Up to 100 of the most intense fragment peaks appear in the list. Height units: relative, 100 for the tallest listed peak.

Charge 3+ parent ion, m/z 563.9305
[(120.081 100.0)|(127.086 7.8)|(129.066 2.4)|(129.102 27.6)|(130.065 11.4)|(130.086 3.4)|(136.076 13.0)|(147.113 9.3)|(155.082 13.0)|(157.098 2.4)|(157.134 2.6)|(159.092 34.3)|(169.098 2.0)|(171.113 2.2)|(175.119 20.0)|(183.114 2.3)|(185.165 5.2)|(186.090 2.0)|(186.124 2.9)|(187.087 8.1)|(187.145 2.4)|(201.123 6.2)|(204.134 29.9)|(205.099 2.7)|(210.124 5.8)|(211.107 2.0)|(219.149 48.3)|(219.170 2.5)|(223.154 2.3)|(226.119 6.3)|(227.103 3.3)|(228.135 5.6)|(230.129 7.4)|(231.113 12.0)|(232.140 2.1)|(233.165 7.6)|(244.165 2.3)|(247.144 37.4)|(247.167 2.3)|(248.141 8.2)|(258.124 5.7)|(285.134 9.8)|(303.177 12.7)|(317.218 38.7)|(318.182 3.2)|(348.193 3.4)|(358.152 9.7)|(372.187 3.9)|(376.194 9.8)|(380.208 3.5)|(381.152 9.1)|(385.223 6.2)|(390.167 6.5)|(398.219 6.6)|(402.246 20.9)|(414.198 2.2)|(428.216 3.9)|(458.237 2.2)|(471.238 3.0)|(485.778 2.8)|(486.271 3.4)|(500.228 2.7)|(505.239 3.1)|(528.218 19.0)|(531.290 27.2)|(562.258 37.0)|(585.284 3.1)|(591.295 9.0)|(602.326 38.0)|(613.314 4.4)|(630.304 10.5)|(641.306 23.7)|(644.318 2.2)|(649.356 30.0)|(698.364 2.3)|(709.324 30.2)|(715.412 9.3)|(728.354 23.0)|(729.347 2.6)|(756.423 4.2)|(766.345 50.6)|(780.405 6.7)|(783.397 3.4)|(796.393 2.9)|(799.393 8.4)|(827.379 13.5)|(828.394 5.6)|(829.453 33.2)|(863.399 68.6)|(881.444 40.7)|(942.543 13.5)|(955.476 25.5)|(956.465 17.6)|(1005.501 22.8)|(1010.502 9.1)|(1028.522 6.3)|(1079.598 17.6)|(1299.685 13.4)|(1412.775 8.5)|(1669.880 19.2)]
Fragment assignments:
y1 +R	175.12
y3 +NS	376.19
y4 +E	505.24
y5 +G	562.26
y6 +F	709.32
y7 +G	766.35
y8 +P	863.40
b3 +NEH	381.15
b4 +F	528.22
b5 +L	641.31
b6 +W	827.38
b6 2+	414.20
a4	500.23
a5	613.31
a6	799.39
int(HFL)	398.22
imm F	120.08
imm W	159.09
Possible peptides:
#1 NEHFLWPGFGENSR (0.99)
Chemical formula: C77H104N22O22; Calculated mass: 1688.7696 Da; Intensity explained: 34%; Backbone bonds with an ion: 10 of 13; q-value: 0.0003; Protein: phosphoenolpyruvate carboxykinase (GTP) (NEMVEDRAFT_v1g166166, A7S416); Position in protein: 514-527; Taxon: Nematostella vectensis; Order taken from the database: N1-H3, N12-S13

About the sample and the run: The material is from Nematostella vectensis. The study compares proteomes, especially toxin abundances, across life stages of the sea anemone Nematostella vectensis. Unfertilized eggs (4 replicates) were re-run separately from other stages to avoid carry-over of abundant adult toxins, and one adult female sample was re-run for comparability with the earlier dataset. Proteins were cut into peptides with trypsin. Source instrument: Q Exactive. Fragment peaks have been charge-reduced to 1+ wherever their charge could be determined.